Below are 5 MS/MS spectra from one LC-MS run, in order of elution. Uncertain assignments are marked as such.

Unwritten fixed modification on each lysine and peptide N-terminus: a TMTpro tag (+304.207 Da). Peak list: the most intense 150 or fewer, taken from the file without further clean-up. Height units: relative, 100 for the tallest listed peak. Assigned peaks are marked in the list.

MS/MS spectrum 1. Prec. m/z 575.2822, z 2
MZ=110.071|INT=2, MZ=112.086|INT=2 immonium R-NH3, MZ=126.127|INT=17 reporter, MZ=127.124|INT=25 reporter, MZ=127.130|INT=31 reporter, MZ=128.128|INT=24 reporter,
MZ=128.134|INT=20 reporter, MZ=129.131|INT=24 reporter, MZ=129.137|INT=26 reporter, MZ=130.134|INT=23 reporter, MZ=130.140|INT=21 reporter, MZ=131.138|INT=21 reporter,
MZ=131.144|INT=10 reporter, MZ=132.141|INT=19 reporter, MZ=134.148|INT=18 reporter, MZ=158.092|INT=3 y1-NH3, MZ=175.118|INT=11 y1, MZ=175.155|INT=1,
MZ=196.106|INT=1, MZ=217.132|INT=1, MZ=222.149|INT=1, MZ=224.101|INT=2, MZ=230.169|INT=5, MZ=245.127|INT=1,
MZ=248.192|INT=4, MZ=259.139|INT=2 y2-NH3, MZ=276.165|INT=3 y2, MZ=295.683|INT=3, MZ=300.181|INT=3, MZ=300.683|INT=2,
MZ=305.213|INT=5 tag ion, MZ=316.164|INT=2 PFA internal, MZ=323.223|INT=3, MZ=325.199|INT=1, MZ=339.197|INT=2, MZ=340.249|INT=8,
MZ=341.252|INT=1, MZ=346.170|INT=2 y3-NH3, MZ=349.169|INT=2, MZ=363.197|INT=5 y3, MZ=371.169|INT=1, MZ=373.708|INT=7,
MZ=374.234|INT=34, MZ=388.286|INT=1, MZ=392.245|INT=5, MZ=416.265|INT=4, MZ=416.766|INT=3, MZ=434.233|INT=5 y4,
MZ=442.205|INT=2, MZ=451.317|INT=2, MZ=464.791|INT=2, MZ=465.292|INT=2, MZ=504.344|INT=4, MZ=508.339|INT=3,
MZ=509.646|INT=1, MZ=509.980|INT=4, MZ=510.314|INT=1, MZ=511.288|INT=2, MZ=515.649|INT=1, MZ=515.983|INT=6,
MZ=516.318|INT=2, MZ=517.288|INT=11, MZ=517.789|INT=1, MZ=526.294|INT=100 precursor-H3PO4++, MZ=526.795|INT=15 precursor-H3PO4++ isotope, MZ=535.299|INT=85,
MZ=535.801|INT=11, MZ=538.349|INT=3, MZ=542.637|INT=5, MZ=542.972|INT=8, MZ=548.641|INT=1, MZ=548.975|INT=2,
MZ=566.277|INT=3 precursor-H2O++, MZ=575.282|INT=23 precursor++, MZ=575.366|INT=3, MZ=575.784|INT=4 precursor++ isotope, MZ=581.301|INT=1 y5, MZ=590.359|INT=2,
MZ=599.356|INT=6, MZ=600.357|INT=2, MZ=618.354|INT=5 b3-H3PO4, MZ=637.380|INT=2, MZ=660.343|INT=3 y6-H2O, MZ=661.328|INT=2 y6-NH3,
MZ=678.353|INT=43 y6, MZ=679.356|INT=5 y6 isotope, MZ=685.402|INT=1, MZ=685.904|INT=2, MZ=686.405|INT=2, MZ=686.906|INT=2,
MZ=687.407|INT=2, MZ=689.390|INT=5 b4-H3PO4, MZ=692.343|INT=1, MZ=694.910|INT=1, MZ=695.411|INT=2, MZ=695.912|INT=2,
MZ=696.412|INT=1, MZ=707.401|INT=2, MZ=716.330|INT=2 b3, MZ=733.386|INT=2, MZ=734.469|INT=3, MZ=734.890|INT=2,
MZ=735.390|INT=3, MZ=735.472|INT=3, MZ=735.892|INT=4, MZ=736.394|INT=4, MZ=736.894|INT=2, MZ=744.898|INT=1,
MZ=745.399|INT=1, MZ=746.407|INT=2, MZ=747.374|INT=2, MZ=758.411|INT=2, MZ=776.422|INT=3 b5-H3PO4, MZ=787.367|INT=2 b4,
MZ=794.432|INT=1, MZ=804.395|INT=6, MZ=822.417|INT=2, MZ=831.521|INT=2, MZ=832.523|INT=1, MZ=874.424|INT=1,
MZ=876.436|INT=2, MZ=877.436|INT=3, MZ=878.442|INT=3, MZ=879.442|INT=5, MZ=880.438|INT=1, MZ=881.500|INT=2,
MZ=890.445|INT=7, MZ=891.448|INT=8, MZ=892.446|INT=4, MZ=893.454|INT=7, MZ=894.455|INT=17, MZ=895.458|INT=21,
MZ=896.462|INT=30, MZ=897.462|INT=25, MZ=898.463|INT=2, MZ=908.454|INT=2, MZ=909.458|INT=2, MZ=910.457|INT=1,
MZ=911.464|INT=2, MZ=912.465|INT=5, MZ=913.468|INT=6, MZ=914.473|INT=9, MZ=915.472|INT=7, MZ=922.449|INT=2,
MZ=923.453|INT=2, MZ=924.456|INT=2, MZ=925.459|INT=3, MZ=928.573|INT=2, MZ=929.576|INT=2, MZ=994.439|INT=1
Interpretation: S(ph)PFASTR
Confidence in the match: almost certain, 99%

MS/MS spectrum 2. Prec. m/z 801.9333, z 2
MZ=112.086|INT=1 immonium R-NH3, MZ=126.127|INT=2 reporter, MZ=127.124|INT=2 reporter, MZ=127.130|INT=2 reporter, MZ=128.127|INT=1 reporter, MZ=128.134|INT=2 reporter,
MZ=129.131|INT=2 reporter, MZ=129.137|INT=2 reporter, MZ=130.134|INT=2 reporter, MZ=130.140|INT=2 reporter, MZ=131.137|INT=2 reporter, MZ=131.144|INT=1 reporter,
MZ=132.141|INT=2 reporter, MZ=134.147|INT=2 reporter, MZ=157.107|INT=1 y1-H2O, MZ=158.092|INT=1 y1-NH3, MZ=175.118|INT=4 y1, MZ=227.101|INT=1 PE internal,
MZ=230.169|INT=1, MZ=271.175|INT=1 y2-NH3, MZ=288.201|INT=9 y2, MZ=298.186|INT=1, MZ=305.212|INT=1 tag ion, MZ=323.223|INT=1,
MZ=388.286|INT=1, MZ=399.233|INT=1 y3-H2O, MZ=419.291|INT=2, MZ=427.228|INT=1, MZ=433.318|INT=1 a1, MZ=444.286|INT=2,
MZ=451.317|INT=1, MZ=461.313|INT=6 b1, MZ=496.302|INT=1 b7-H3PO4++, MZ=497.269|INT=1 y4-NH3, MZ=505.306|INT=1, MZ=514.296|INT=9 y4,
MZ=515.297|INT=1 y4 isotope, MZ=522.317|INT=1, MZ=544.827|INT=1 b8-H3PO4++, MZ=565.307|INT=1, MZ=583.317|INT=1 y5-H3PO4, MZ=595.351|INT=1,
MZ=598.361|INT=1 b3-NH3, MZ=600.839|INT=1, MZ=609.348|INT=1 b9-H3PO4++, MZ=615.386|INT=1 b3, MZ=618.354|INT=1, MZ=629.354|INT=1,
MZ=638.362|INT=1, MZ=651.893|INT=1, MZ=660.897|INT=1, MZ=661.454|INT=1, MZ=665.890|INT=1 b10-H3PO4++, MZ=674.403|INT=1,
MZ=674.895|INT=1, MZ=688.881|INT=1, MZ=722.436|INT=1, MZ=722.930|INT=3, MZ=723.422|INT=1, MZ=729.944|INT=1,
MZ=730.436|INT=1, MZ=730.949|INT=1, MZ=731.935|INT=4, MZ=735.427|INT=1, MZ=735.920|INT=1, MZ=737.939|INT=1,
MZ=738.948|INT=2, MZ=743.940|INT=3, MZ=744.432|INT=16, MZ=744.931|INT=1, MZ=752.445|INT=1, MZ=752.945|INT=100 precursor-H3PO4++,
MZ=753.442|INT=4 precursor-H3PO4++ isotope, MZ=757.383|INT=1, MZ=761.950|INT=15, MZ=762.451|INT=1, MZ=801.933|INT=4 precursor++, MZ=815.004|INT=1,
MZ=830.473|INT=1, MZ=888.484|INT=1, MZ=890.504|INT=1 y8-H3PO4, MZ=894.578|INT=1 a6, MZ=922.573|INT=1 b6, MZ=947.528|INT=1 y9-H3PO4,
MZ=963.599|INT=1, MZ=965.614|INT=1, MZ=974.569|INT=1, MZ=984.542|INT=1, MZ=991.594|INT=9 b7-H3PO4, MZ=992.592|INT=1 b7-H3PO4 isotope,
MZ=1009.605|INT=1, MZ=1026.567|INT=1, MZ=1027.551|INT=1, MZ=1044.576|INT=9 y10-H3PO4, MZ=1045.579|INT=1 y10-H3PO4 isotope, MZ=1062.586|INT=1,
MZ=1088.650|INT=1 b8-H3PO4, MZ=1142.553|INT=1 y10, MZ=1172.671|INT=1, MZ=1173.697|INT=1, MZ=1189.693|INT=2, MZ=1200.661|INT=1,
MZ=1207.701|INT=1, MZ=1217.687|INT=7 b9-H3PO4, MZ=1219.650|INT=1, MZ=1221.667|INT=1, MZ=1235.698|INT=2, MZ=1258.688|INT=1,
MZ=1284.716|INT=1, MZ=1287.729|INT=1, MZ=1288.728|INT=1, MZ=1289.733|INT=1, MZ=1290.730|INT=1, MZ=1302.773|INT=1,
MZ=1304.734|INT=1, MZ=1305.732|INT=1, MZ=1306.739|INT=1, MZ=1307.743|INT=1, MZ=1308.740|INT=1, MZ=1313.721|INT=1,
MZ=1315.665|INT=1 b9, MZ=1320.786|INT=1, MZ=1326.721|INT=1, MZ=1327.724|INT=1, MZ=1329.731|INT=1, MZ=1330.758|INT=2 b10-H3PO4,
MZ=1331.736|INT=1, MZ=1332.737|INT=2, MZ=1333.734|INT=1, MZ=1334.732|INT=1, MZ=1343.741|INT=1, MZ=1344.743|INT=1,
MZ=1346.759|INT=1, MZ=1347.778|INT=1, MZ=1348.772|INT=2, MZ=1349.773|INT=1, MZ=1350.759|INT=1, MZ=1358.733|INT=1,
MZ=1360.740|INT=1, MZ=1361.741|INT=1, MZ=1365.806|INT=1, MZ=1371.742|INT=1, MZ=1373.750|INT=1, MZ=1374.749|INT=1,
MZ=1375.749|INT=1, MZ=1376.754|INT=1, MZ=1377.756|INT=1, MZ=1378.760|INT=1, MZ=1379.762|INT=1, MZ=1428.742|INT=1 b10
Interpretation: RPGPPLS(ph)PEIR
Confidence in the match: more likely than not, 65%

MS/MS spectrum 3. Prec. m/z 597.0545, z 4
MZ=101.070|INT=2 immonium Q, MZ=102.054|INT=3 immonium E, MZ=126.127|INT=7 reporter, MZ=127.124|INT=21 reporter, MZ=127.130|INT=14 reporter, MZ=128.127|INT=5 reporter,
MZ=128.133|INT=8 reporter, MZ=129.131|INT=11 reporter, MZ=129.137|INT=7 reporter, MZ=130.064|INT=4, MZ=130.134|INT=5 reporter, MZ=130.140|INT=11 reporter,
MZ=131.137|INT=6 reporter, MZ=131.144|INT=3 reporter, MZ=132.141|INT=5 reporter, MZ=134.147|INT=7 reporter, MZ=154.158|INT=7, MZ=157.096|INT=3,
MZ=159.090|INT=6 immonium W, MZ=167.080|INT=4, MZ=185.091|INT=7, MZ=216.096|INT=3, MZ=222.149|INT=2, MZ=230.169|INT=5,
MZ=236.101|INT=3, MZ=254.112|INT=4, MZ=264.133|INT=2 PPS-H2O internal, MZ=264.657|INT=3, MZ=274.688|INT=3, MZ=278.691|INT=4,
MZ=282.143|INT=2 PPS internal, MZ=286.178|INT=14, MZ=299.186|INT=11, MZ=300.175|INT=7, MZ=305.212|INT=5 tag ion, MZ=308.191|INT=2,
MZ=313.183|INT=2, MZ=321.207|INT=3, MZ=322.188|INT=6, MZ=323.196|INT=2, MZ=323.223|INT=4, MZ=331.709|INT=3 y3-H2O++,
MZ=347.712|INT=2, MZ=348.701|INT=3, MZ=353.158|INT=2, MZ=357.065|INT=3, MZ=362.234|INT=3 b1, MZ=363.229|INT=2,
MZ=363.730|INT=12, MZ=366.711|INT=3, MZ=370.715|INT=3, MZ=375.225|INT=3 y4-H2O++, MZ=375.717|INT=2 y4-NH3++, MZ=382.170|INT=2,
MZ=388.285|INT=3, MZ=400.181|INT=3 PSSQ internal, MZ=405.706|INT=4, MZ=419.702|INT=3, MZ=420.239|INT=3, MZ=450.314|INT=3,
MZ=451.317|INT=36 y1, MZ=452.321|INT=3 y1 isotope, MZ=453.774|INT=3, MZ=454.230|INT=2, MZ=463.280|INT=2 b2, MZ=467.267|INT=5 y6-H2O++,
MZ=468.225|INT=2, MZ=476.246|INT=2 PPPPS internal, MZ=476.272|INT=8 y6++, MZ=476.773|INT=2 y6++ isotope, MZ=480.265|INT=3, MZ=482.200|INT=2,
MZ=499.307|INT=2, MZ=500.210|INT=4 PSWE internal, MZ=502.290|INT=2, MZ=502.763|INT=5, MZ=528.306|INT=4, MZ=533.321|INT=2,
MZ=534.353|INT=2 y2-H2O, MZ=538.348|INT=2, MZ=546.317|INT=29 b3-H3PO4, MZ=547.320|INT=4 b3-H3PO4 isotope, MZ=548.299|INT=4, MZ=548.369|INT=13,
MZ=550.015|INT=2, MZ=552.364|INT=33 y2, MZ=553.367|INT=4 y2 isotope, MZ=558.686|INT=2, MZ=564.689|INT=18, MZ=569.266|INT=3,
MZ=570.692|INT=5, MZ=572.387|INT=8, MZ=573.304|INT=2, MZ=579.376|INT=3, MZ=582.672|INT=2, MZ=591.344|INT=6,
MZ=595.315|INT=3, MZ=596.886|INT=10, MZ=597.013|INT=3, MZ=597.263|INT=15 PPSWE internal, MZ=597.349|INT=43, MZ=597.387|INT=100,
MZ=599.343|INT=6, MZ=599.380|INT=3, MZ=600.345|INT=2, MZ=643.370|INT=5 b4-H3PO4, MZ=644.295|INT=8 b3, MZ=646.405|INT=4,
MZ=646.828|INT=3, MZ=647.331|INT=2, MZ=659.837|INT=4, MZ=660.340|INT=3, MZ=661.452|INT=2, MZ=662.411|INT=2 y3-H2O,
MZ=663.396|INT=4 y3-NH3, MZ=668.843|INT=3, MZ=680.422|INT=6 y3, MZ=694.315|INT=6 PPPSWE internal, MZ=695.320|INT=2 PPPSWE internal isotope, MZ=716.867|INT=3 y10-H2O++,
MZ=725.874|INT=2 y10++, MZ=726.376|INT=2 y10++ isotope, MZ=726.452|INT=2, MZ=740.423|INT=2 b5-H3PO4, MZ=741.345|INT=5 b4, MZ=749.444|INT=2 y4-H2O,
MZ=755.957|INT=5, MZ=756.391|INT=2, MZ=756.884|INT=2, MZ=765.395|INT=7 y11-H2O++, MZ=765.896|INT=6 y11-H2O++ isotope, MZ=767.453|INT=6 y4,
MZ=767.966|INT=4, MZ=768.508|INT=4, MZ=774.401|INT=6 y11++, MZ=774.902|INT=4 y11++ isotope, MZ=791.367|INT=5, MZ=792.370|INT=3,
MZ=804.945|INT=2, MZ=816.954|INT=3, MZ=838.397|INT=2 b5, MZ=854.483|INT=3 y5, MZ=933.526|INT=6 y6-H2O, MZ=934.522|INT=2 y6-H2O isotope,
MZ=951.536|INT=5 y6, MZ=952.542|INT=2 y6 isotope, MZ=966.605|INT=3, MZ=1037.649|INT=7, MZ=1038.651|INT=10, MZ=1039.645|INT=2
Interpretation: GTT(ph)PPPPSWEPSSQTK
Confidence in the match: highly likely, 95%

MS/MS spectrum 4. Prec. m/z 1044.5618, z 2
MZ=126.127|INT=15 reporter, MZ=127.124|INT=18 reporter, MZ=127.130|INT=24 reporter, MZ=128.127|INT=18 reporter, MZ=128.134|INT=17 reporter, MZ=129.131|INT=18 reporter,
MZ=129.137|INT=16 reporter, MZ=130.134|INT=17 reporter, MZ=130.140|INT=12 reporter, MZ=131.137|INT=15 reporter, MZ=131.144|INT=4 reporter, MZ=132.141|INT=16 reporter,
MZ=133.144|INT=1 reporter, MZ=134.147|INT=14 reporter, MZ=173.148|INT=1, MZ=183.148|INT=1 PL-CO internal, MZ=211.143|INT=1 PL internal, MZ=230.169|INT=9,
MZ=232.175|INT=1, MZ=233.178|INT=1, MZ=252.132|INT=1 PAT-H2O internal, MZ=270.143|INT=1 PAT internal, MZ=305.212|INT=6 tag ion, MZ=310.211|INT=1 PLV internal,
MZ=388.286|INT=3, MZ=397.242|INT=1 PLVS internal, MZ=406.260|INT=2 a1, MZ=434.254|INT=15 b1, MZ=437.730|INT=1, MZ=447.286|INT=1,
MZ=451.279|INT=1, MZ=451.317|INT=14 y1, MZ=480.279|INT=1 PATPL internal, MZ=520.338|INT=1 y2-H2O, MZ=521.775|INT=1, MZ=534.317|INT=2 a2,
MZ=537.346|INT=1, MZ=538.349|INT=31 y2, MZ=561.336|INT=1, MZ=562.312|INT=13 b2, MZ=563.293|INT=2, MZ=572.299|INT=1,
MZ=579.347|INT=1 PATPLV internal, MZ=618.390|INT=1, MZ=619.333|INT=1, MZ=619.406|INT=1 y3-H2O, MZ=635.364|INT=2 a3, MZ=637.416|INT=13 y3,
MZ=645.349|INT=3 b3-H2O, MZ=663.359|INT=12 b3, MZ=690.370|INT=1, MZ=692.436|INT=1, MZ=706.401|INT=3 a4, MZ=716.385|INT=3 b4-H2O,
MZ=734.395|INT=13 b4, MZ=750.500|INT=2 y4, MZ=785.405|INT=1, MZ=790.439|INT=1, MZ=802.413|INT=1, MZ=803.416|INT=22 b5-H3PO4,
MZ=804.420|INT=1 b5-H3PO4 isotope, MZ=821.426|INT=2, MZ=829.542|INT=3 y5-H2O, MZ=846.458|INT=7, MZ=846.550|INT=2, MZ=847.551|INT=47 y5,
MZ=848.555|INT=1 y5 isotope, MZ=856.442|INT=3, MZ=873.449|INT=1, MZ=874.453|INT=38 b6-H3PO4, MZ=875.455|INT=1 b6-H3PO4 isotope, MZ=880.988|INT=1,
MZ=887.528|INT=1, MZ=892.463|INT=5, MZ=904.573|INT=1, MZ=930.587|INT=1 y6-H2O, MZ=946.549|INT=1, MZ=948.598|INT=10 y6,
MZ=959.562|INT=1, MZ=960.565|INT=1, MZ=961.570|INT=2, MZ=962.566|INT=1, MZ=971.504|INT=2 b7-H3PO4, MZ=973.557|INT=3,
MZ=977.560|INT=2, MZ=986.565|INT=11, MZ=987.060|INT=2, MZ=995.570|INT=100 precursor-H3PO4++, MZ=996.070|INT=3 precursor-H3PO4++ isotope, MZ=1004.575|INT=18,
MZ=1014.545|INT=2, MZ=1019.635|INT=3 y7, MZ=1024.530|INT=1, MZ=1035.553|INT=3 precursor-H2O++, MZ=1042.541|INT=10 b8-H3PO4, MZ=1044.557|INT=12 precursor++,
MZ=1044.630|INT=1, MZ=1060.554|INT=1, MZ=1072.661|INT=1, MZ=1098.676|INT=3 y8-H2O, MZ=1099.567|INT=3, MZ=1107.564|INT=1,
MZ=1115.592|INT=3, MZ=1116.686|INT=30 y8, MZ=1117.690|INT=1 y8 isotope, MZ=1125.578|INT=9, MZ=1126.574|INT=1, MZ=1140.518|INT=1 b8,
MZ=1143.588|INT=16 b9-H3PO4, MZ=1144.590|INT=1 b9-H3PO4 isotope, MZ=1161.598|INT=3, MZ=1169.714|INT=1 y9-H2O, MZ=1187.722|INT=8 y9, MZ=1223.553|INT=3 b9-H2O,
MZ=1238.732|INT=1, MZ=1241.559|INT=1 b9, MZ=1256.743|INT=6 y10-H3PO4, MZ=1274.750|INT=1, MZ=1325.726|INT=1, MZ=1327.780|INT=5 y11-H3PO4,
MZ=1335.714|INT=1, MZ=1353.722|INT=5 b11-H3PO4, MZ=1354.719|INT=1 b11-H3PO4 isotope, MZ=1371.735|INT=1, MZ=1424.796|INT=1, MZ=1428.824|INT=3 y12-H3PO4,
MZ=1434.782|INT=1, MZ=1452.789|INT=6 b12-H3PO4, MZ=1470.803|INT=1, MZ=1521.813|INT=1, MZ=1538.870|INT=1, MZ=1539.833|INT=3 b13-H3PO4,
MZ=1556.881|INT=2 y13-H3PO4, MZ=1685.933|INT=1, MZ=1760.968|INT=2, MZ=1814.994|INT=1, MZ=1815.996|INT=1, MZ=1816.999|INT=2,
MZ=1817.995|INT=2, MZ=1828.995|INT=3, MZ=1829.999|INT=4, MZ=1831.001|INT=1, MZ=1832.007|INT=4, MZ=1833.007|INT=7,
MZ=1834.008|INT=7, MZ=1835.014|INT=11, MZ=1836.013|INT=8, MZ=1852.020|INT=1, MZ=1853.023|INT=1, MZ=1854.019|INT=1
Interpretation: EQTAS(ph)APATPLVSK
Confidence in the match: almost certain, 99%

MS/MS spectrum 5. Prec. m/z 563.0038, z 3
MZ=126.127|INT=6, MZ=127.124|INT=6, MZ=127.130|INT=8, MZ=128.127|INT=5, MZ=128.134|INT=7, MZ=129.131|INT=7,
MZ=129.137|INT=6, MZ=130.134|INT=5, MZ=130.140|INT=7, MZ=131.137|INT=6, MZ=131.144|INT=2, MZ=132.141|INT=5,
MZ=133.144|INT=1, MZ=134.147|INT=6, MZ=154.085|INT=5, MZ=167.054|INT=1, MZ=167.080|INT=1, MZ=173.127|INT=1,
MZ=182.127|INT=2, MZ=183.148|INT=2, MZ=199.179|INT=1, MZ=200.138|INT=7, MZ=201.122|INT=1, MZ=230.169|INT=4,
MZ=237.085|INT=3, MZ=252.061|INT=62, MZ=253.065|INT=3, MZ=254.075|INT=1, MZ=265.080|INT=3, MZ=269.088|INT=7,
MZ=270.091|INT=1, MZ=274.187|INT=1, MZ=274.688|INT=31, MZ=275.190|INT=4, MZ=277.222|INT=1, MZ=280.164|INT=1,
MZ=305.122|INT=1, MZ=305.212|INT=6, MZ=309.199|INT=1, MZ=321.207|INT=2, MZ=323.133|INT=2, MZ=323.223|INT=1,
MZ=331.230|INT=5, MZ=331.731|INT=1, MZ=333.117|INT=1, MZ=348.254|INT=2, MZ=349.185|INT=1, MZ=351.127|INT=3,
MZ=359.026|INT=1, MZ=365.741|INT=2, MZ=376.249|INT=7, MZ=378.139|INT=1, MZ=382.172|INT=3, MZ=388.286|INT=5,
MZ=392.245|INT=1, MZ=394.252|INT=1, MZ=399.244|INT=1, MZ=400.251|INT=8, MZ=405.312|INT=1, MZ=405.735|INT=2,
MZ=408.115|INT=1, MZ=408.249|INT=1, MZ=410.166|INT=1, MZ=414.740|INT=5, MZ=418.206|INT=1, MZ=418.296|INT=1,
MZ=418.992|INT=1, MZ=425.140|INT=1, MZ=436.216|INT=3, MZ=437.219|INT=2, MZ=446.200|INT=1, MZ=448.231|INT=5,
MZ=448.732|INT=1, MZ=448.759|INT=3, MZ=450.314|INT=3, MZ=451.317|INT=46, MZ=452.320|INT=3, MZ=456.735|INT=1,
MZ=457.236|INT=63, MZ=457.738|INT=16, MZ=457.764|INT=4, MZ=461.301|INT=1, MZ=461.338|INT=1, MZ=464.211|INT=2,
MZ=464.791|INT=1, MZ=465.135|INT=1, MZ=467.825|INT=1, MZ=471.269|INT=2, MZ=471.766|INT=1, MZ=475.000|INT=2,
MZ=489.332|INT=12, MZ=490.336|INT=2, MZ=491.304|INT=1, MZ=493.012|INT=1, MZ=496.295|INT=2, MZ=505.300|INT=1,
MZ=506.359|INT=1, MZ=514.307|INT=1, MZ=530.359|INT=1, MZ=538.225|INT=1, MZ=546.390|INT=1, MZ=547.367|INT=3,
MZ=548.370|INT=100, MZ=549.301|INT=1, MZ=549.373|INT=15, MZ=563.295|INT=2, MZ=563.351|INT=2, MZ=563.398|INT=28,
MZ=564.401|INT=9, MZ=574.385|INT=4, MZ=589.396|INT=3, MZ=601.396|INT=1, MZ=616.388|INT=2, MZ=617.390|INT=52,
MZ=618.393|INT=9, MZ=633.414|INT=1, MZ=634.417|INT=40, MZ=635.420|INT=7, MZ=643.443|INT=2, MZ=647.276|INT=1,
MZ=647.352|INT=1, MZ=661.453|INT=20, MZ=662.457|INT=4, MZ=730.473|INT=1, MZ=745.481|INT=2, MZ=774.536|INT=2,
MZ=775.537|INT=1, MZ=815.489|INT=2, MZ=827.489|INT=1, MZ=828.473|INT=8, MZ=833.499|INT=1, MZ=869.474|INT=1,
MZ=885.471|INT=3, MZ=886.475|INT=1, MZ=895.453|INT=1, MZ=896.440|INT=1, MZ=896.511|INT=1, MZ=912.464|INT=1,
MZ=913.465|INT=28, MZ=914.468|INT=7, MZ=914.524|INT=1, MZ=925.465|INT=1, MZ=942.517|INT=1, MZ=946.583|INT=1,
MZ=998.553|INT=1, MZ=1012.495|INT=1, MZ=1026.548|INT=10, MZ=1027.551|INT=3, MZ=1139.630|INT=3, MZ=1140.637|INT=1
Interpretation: not identified

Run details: Sample conditions: fraction: 7. Protein cleavage by trypsin. Tandem mass spectra were obtained by HCD.